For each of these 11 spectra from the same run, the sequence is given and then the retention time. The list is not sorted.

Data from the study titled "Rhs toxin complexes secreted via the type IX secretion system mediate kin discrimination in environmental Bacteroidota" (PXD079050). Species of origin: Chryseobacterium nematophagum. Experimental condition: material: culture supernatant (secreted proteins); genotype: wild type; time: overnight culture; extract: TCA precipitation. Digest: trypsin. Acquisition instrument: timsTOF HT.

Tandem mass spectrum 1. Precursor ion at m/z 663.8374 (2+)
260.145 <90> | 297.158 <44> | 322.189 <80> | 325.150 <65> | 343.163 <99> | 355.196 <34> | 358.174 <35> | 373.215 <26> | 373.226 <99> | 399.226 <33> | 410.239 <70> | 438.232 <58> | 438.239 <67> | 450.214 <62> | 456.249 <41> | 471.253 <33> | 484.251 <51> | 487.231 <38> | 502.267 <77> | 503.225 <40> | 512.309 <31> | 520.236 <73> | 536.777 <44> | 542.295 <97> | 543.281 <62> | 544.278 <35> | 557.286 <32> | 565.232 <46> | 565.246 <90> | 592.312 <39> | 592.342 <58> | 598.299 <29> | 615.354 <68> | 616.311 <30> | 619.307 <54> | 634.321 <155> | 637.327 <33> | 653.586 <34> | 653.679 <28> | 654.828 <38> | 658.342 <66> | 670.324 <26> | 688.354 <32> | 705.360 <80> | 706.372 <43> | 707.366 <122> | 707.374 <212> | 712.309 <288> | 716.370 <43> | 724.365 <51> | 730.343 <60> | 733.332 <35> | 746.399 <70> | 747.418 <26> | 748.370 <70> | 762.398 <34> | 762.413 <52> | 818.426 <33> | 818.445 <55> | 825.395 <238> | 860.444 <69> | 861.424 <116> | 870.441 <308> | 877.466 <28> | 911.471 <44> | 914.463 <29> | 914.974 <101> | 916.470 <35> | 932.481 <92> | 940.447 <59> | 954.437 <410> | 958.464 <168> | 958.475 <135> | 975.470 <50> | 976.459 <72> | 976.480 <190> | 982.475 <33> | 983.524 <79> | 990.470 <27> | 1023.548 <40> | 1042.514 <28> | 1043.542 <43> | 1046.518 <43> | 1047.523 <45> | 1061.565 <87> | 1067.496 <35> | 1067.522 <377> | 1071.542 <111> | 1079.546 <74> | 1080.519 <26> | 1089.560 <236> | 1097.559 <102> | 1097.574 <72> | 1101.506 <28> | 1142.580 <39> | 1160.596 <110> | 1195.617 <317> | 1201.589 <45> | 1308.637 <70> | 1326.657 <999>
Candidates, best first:
* MKIELFDMSGR - 0.99
Peak assignments: 260.145 (b2), 373.226 (b3), 450.214 (y4), 502.267 (b4), 565.246 (y5), 615.354 (b5), 654.828 (p-18^2), 712.309 (y6), 825.395 (y7), 954.437 (y8), 1067.522 (y9), 1195.617 (y10), 1326.657 (p)
Elution time: 43.8 minutes

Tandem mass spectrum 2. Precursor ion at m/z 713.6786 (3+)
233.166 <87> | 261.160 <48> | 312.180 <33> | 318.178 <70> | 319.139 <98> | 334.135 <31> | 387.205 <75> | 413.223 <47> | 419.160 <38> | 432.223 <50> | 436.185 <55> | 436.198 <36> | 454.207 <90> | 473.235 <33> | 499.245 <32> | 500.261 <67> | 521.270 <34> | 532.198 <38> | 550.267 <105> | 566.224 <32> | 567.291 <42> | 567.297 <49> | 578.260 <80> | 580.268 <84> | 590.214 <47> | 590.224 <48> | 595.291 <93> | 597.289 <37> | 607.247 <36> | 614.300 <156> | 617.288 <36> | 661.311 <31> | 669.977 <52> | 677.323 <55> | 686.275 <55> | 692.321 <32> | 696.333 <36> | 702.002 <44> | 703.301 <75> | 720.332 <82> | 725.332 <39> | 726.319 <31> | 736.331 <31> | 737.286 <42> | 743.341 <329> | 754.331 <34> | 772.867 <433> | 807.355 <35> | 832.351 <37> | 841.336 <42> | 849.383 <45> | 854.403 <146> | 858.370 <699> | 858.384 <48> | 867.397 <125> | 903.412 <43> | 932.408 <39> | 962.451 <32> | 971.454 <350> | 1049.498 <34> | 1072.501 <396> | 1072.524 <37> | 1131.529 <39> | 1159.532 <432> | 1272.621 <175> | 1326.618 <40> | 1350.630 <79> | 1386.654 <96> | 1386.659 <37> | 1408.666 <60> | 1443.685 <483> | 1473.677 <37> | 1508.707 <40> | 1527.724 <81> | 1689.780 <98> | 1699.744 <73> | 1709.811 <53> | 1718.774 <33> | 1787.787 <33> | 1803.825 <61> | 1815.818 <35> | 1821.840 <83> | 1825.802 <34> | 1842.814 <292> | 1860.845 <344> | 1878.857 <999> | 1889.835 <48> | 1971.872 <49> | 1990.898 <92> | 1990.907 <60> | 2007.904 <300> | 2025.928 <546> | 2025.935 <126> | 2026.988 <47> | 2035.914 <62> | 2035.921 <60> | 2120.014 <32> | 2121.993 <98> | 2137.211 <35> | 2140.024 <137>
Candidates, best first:
* IFGNYTGNLSTIDENSTHR - 0.99
Peak assignments: 233.166 (a2), 261.160 (b2), 312.180 (y2), 318.178 (b3), 319.139 (FGN internal), 413.223 (y3), 432.223 (b4), 436.185 (GNYT internal), 500.261 (y4), 567.291 (a5), 578.260 (b5-17), 580.268 (y10^2), 595.291 (b5), 614.300 (y5), 696.333 (b6), 725.332 (y6-18), 726.319 (y6-17), 736.331 (b7-17), 743.341 (y6), 772.867 (y14^2), 841.336 (y7-17), 849.383 (b8-18), 854.403 (y15^2), 858.370 (y7), 867.397 (b8), 971.454 (y8), 1049.498 (b10-18), 1072.501 (y9), 1159.532 (y10), 1272.621 (y11), 1386.659 (y12), 1443.685 (y13), 1508.707 (b14-17), 1527.724 (y14-17), 1689.780 (y15-18), 1803.825 (y16-18), 1821.840 (y16), 1860.845 (y17-18), 1878.857 (y17), 2007.904 (y18-18), 2025.928 (y18)
Elution time: 36.4 minutes

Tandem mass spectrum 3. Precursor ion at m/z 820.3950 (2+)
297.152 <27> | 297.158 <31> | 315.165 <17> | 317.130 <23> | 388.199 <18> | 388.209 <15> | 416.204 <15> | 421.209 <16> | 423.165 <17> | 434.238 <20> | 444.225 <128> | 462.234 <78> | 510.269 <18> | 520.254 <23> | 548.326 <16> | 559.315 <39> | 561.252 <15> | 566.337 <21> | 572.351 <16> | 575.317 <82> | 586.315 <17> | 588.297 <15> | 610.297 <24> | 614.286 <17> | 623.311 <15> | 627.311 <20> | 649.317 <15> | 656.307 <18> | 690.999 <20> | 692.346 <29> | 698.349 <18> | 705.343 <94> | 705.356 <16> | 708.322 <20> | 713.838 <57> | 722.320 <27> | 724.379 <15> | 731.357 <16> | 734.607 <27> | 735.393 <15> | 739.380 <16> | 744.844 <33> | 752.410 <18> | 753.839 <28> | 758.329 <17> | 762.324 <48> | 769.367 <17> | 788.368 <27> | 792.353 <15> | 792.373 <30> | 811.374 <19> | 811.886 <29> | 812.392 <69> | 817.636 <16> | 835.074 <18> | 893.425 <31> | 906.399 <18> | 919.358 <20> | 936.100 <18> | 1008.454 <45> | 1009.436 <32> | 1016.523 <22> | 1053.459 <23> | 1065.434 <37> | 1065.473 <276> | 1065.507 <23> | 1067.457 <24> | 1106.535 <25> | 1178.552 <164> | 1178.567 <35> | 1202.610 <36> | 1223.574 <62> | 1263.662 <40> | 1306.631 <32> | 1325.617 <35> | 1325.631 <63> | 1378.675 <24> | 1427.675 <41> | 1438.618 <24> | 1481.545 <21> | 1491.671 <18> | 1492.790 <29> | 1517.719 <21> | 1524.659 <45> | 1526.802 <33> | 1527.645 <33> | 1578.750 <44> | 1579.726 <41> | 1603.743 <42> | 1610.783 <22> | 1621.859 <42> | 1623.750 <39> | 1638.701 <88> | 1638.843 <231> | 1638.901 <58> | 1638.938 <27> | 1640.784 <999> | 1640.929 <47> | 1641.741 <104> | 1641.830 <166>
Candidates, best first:
* NVTFIGDTSGDSDAIK - 0.99
Peak assignments: 297.158 (b3-18), 315.165 (b3), 434.238 (a4), 444.225 (b4-18), 462.234 (b4), 575.317 (b5), 705.343 (y7), 713.838 (y14^2), 792.373 (y8), 811.886 (p-17^2), 893.425 (y9), 1008.454 (y10), 1065.473 (y11), 1178.552 (y12), 1325.617 (y13)
Elution time: 36.3 minutes

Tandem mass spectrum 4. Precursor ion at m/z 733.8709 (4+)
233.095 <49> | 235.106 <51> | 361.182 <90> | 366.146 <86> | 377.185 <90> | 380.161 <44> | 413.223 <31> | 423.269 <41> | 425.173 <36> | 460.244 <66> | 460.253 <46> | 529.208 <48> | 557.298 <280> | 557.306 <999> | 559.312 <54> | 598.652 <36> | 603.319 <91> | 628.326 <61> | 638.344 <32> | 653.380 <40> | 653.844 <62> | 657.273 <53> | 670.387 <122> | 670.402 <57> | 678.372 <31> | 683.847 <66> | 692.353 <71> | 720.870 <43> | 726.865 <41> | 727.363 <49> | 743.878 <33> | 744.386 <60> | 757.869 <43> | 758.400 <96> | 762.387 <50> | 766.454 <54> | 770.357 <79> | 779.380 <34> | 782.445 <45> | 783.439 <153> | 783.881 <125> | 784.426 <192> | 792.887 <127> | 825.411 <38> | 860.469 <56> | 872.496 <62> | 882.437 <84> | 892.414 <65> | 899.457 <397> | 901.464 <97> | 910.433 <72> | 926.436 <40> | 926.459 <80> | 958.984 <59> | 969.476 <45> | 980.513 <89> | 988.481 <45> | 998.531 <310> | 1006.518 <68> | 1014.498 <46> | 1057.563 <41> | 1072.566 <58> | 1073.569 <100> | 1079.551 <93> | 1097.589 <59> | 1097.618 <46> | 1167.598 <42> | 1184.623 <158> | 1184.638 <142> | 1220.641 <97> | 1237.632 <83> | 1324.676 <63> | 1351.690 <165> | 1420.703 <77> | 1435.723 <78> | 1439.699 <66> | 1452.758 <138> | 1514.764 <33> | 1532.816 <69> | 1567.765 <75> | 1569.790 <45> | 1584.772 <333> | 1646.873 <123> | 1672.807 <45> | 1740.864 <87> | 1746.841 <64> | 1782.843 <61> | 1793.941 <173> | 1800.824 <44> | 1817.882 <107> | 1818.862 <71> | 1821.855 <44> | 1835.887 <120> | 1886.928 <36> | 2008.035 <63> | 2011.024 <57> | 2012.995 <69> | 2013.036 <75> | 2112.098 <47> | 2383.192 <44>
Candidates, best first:
* AYMYQIRPTISNFYSVVDNLPVGER - 0.99
Peak assignments: 235.106 (b2), 361.182 (y3), 366.146 (b3), 460.253 (y4), 529.208 (b4), 557.306 (y5), 653.844 (b11-18^2), 657.273 (b5), 670.387 (y6), 770.357 (b6), 784.426 (y7), 882.437 (y8-17), 899.457 (y8), 926.459 (b7), 958.984 (b16-18^2), 980.513 (y9-18), 998.531 (y9), 1073.569 (y19-17^2), 1097.589 (y10), 1167.598 (y11-17), 1184.623 (y11), 1237.632 (b10), 1324.676 (b11), 1420.703 (b12-18), 1567.765 (b13-18), 1817.882 (b15-18), 1818.862 (b15-17), 1835.887 (b15)
Elution time: 57.6 minutes

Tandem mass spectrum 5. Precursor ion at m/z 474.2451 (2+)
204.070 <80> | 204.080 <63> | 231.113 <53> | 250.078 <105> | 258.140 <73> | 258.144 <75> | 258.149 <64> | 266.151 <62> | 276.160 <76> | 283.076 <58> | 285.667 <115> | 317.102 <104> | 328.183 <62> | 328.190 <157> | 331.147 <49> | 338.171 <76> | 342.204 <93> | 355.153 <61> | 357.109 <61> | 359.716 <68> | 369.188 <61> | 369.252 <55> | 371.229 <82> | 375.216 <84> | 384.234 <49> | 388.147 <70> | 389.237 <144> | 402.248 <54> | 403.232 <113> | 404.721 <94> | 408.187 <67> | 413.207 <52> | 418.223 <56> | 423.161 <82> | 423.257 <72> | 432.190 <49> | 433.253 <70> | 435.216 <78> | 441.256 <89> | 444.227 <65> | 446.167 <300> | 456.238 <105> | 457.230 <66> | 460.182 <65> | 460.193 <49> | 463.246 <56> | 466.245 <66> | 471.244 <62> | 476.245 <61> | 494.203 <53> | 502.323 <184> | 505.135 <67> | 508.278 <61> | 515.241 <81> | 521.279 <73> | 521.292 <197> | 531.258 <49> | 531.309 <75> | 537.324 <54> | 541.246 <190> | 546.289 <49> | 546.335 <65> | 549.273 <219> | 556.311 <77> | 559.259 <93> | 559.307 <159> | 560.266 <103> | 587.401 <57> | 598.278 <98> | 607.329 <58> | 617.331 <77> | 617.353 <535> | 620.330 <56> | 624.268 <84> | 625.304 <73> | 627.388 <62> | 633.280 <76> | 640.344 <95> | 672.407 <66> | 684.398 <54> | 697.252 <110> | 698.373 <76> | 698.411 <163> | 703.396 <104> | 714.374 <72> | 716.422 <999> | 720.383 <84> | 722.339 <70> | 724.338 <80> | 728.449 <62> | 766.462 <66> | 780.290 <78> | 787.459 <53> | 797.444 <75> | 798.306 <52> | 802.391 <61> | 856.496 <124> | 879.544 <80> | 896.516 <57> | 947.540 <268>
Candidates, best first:
* C[Carbamidomethyl]AVDILEK - 0.99
Peak assignments: 204.080 (a2), 258.144 (y2-18), 276.160 (y2), 328.190 (VDI internal), 331.147 (b3), 342.204 (DIL internal), 371.229 (y3-18), 389.237 (y3), 446.167 (b4), 471.244 (DILE internal), 502.323 (y4), 531.258 (a5), 541.246 (b5-18), 559.259 (b5), 617.353 (y5), 698.411 (y6-18), 716.422 (y6), 787.459 (y7)
Elution time: 31.5 minutes

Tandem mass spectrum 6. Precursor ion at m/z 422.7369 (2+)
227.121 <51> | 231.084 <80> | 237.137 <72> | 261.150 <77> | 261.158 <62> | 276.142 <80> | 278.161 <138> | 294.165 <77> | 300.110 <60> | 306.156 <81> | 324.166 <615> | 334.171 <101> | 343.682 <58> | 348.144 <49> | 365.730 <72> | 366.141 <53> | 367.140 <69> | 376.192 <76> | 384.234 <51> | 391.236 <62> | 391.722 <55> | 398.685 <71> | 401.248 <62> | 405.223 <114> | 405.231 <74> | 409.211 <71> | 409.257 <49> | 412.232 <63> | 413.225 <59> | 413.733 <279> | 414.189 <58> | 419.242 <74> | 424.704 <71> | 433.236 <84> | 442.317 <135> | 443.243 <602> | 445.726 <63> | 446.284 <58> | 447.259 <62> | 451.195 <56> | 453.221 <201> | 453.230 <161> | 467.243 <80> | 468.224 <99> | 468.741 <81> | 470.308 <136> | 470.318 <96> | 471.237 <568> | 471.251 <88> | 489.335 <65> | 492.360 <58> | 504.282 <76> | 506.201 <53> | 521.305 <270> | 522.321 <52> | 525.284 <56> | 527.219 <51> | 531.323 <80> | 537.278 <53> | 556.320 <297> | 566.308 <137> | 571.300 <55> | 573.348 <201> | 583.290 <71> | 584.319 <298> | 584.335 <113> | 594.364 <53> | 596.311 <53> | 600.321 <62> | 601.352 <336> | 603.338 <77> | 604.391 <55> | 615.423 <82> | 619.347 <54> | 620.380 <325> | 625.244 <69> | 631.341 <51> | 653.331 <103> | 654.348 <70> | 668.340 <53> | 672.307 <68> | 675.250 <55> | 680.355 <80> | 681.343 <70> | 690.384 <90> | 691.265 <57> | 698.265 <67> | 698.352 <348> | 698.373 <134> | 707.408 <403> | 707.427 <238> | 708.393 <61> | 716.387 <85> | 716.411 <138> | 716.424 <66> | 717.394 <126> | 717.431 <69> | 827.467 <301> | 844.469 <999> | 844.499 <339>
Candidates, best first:
* HSVFLNK - 0.99
Peak assignments: 261.158 (y2), 306.156 (b3-18), 324.166 (b3), 413.733 (p-18^2), 443.243 (a4), 447.259 (SVFL internal), 453.221 (b4-18), 471.237 (b4), 504.282 (y4-17), 521.305 (y4), 566.308 (b5-18), 584.319 (b5), 620.380 (y5), 680.355 (b6-18), 681.343 (b6-17), 690.384 (y6-17), 698.373 (b6), 707.408 (y6), 844.469 (p)
Elution time: 20.8 minutes

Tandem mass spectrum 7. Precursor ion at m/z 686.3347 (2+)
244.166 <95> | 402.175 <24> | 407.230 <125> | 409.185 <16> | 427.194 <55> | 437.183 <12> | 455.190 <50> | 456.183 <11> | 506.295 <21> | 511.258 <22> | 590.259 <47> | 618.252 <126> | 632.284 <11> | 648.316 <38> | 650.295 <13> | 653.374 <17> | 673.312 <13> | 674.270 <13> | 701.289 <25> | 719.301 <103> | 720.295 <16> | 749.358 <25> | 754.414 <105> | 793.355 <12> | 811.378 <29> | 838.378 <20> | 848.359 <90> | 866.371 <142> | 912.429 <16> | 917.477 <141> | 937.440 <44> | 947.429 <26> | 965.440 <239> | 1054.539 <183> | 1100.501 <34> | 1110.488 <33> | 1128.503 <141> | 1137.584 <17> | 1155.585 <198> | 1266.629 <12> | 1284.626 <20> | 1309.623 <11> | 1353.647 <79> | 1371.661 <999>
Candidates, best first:
* SETHYTFVYPK - 0.99
Peak assignments: 244.166 (y2), 407.230 (y3), 427.194 (a4), 437.183 (b4-18), 455.190 (b4), 506.295 (y4), 511.258 (YTFV internal), 590.259 (a5), 618.252 (b5), 653.374 (y5), 701.289 (b6-18), 719.301 (b6), 754.414 (y6), 838.378 (a7), 848.359 (b7-18), 866.371 (b7), 917.477 (y7), 937.440 (a8), 947.429 (b8-18), 965.440 (b8), 1054.539 (y8), 1100.501 (a9), 1110.488 (b9-18), 1128.503 (b9), 1137.584 (y9-18), 1155.585 (y9), 1266.629 (y10-18), 1284.626 (y10), 1371.661 (p)
Elution time: 30.1 minutes

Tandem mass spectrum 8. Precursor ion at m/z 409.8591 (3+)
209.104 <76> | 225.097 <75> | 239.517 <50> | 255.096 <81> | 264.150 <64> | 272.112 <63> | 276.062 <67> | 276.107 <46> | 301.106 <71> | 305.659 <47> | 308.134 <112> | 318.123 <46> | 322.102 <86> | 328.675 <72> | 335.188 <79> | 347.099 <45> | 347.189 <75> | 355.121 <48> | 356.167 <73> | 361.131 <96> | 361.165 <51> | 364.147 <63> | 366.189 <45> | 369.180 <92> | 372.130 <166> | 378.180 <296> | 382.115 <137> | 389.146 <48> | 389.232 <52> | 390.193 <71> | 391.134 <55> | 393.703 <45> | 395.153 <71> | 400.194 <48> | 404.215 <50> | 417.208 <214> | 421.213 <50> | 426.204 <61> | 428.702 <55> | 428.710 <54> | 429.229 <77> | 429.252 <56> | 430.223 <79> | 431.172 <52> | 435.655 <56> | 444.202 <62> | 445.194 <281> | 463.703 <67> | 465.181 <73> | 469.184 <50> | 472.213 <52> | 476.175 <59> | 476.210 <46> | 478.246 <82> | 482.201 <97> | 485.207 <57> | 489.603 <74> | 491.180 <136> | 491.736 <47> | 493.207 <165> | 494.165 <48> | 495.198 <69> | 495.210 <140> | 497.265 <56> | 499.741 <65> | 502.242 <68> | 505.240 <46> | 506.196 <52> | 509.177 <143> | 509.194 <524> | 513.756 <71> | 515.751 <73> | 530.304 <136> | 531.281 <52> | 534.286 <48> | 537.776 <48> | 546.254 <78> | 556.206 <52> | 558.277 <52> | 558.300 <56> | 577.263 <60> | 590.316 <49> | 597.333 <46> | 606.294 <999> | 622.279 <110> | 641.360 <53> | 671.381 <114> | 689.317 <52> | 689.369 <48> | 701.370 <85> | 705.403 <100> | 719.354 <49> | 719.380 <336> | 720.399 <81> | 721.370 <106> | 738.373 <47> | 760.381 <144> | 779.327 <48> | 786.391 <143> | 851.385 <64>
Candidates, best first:
* HSM[Oxidation]HIIDC[Carbamidomethyl]AK - 0.99
Peak assignments: 225.097 (b2), 255.096 (b4^2), 308.134 (b3-64), 372.130 (b3), 378.180 (y3), 445.194 (b4-64), 476.175 (y4-17), 491.180 (b4-18), 493.207 (y4), 502.242 (y8^2), 509.194 (b4), 558.277 (b5-64), 606.294 (y5), 622.279 (b5), 701.370 (y6-18), 719.380 (y6), 786.391 (b7-64)
Elution time: 17.8 minutes

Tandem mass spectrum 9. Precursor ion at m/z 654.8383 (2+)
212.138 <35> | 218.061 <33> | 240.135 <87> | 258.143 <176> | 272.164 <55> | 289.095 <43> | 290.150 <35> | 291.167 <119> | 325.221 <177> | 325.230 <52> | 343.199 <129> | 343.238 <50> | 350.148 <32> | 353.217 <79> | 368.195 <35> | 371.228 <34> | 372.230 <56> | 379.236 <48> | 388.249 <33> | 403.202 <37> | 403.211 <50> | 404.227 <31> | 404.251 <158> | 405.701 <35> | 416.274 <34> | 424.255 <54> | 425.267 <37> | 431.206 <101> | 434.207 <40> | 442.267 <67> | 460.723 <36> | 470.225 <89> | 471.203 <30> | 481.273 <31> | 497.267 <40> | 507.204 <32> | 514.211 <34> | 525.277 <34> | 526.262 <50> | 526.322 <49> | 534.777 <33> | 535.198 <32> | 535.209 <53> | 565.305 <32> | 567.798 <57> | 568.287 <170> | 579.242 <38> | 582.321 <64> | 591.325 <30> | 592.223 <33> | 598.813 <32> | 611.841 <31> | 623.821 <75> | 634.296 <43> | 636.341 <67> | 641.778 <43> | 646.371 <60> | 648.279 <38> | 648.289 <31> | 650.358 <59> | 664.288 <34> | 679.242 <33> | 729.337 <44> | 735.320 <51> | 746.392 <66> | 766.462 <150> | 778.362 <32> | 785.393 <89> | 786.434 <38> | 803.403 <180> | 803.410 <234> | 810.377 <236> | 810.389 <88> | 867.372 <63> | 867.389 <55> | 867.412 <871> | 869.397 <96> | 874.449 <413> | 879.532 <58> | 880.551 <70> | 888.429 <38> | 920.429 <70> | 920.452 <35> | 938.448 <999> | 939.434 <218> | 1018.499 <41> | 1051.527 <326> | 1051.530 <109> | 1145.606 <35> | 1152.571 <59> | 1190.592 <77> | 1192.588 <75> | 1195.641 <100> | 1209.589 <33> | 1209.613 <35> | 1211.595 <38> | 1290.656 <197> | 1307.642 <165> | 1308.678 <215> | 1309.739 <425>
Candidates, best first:
* VGTIAGC[Carbamidomethyl]M[Oxidation]VLSGK - 0.99
Peak assignments: 240.135 (b3-18), 258.143 (b3), 289.095 (AGC[Carbamidomethyl] internal), 291.167 (y3), 343.199 (GTIA internal), 353.217 (b4-18), 371.228 (b4), 404.251 (y4), 405.701 (y7^2), 424.255 (b5-18), 434.207 (y8^2), 442.267 (b5), 460.723 (y9-18^2), 481.273 (b6-18), 526.262 (y10^2), 568.287 (y11-17^2), 650.358 (y6), 746.392 (y7-64), 803.410 (y8-64), 810.389 (y7), 867.412 (y8), 874.449 (y9-64), 920.429 (y9-18), 938.448 (y9), 1018.499 (b10), 1051.527 (y10), 1145.606 (y12-64), 1152.571 (y11), 1192.588 (y12-17), 1209.589 (y12)
Elution time: 30.4 minutes

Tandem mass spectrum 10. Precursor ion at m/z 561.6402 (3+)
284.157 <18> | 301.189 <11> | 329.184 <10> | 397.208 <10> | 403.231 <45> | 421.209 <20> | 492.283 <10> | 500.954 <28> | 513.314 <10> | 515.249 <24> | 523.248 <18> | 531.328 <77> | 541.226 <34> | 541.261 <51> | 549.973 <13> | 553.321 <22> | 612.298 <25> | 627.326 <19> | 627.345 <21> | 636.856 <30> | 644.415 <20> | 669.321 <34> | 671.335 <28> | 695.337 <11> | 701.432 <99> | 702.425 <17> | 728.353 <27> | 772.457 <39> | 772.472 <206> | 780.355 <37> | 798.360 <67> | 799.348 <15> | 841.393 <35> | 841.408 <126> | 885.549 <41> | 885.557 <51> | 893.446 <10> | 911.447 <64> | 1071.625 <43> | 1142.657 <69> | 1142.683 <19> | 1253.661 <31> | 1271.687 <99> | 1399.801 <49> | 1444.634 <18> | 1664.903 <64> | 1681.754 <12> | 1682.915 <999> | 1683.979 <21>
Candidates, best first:
* [Gln->pyro-Glu]-QATKEAGEIAGLKVER - 0.99
Peak assignments: 301.189 (ATK internal), 329.184 (KEA internal), 403.231 (y3), 500.954 (y14^3), 513.314 (y4-18), 523.248 (b5-18), 531.328 (y4), 541.261 (b5), 612.298 (b6), 627.345 (y12-18^2), 644.415 (y5), 669.321 (b7), 701.432 (y6), 772.472 (y7), 780.355 (b8-18), 798.360 (b8), 885.549 (y8), 893.446 (b9-18), 911.447 (b9), 1071.625 (y10), 1142.657 (y11), 1253.661 (y12-18), 1271.687 (y12), 1399.801 (y13), 1682.915 (p)
Elution time: 31.9 minutes

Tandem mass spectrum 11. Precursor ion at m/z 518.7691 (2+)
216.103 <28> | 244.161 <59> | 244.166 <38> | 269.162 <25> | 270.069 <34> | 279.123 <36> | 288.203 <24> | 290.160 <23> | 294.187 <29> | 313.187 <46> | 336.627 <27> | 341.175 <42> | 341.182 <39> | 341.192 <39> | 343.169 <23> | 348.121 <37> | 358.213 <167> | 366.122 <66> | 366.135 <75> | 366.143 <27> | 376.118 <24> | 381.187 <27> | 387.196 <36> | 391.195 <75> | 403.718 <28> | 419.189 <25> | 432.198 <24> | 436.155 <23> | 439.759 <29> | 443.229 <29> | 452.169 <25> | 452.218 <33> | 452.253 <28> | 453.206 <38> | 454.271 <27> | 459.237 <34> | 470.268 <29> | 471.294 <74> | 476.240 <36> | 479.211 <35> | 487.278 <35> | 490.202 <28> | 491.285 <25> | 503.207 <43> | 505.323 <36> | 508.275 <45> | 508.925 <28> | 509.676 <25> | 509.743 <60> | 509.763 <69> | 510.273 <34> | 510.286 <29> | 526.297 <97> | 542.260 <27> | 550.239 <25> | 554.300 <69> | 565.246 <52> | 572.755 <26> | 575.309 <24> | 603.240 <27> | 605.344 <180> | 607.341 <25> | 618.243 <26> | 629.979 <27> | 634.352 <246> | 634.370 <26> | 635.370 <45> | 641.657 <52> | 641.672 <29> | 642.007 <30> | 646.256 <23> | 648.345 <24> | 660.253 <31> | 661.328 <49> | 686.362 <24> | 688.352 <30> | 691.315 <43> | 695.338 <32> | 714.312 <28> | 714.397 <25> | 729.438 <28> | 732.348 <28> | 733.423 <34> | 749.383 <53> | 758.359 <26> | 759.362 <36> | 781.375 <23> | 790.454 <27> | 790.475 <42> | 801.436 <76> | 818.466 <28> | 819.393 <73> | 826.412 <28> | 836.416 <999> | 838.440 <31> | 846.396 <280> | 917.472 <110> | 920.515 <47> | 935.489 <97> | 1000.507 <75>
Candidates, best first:
* TVSDYINPK - 0.99
Peak assignments: 244.166 (y2), 341.182 (y3-17), 358.213 (y3), 454.271 (y4-17), 459.237 (y8-18^2), 471.294 (y4), 509.763 (p-18^2), 634.352 (y5), 661.328 (b6-18), 732.348 (y6-17), 749.383 (y6), 819.393 (y7-17), 836.416 (y7), 917.472 (y8-18), 935.489 (y8)
Elution time: 27.2 minutes